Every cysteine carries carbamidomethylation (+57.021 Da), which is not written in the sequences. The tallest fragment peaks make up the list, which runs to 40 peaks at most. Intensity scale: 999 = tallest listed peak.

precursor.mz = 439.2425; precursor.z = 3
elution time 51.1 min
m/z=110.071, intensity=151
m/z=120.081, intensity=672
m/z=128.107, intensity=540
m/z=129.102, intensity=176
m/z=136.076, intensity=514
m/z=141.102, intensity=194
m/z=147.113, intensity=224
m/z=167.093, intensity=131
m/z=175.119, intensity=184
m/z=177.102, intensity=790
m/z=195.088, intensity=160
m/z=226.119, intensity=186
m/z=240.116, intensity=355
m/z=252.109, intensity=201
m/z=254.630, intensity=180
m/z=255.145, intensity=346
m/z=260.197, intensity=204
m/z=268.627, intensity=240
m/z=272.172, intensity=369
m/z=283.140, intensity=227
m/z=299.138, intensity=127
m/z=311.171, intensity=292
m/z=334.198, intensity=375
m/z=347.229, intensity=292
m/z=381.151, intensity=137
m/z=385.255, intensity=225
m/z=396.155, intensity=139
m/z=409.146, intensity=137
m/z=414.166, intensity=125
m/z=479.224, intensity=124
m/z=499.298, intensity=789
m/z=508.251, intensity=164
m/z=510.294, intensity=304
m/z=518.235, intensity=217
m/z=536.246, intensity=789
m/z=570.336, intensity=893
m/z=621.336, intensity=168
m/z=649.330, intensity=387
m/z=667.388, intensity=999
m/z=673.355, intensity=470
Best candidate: (ac)-LEGHGLPANLPR [99%]
Modified residues: acetylation on the N-terminus
Elemental formula: C58H94N18O17
Monoisotopic mass: 1314.7044 Da
Intensity explained: 62%
Protein: EH domain-containing protein 2 (EHD2, Q9NZN4)
Location: 517-528
Measured neutral mass: 1314.706 Da
Annotated peaks: 175.119 (y1); 272.172 (y2); 385.255 (y3); 499.298 (y4); 570.336 (y5); 667.388 (y6); 334.198 (y6++); 479.224 (b4); 240.116 (b4++); 536.246 (b5); 268.627 (b5++); 649.330 (b6); 255.145 (y2-NH3); 518.235 (b5-H2O); 128.107 (a1); 508.251 (a5); 621.336 (a6); 167.093 (int. GH-CO); 195.088 (int. GH); 252.109 (int. GHG); 283.140 (int. PAN); 381.151 (int. EGHG); 110.071 (imm(H))

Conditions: The sample comes from Homo sapiens. Conditions of this sample: clinical group: histologically normal; time: adult; material: testis; extract: SDS-PAGE gel protein fractionation; method: gel fractionation, LTQ Orbitrap Elite; fraction: 11. Peptides were produced with trypsin as the protease. Spectra were acquired by HCD fragmentation.